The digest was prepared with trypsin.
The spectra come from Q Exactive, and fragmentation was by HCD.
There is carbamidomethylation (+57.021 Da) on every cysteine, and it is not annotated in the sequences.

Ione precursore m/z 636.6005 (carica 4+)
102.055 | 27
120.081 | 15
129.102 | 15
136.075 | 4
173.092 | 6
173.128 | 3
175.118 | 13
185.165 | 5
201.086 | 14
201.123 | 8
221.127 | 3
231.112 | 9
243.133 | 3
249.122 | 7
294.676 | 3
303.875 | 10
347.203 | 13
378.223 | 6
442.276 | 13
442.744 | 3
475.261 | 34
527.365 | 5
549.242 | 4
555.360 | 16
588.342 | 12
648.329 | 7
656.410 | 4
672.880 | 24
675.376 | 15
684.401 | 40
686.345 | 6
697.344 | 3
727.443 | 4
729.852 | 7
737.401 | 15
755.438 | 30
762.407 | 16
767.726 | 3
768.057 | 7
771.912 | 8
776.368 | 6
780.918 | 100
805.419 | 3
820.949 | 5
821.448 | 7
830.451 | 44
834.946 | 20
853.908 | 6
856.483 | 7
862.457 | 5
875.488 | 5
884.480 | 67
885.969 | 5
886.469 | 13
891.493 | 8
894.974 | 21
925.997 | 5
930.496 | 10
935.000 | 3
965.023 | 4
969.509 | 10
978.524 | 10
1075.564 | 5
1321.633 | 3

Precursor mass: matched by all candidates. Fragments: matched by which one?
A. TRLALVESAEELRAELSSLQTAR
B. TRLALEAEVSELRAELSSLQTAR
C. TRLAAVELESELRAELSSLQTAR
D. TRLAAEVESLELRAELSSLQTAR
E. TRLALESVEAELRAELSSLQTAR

Which one? B, TRLALEAEVSELRAELSSLQTAR.

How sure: 99%
Peaks accounted for: 175.118: y1, 347.203: y3, 475.261: y4, 588.342: y5, 294.676: y5++, 675.376: y6, 762.407: y7, 875.488: y8, 1075.564: y10, 672.880: y12++, 737.401: y13++, 780.918: y14++, 830.451: y15++, 894.974: y16++, 930.496: y17++, 442.276: b4, 555.360: b5, 684.401: b6, 755.438: b7, 378.223: b7++, 884.480: b8, 442.744: b8++, 834.946: b15++, 891.493: b16++, 935.000: b17++, 978.524: b18++, 771.912: y14-H2O++, 821.448: y15-H2O++, 885.969: y16-H2O++, 925.997: b17-H2O++, 969.509: b18-H2O++, 527.365: a5, 656.410: a6, 727.443: a7, 856.483: a8, 173.092: int. TA, 173.128: int. LS-CO, 201.086: int. EA, 201.123: int. LS, 243.133: int. LE, 102.055: imm. E